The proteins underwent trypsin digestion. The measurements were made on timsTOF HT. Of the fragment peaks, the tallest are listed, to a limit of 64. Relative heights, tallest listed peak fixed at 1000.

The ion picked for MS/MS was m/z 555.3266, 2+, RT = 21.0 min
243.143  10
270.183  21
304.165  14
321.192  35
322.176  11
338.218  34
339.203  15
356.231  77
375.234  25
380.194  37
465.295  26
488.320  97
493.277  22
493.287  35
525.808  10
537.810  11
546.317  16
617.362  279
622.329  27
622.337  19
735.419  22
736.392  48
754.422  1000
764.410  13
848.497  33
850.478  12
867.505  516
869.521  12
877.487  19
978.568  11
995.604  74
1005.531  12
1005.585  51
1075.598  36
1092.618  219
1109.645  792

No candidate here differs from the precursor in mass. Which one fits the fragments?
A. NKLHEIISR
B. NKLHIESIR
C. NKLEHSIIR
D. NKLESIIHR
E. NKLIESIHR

Result: A, NKLHEIISR.

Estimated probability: 0.99
Fragment ions: y6 at 754.422, parent at 1109.645, y7 at 867.505, y5 at 617.362, y4 at 488.320, b3 at 356.231, y8 at 995.604, int(LHE) at 380.194, b4 at 493.287, b3-H2O at 338.218, b7 at 848.497, b5 at 622.329, a4 at 465.295, y3 at 375.234, int(LHEI) at 493.277, b6 at 735.419, parent-H2O++ at 546.317, b3-NH3 at 339.203, y7-NH3 at 850.478, y8-NH3 at 978.568, b2 at 243.143